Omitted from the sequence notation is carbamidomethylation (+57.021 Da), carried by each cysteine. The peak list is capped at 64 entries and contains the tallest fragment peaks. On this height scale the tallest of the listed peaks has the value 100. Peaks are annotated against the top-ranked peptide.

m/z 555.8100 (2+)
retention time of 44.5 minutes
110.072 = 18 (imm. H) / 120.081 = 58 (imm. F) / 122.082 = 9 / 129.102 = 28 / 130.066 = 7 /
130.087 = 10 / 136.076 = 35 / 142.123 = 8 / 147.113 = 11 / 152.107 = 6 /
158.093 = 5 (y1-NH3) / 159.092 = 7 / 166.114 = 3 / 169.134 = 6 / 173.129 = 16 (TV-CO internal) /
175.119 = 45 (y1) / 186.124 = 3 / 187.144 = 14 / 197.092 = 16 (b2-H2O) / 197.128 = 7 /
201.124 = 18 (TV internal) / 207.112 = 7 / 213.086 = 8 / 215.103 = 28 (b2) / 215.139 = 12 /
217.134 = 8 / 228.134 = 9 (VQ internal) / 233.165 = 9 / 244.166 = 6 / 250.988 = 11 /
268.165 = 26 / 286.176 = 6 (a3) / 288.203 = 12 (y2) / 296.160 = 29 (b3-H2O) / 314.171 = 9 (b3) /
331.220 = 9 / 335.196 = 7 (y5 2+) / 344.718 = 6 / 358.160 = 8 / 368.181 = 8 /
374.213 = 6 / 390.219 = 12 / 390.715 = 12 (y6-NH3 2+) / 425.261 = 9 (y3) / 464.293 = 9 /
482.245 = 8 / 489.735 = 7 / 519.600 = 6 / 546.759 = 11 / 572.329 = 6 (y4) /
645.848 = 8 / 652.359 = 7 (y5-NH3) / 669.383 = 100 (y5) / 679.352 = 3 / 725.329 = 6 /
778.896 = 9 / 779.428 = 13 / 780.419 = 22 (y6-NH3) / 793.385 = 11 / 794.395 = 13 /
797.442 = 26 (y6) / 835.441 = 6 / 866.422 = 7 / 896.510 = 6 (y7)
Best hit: [Acetyl]-ATVQPFHLR (prob. 0.90)
Modifications: acetylation on the N-terminus; Chemical formula: C51H79N15O13; Theoretical neutral mass: 1109.5982 Da; Precursor mass error: +6.5 ppm; From protein: U5 small nuclear ribonucleoprotein TSSC4 (TSSC4, Q9Y5U2); Position in protein: 75-83; Organism: Homo sapiens; Neutral mass: 1109.605 Da

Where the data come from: Taxonomy: Homo sapiens. Precursor fragmentation: HCD.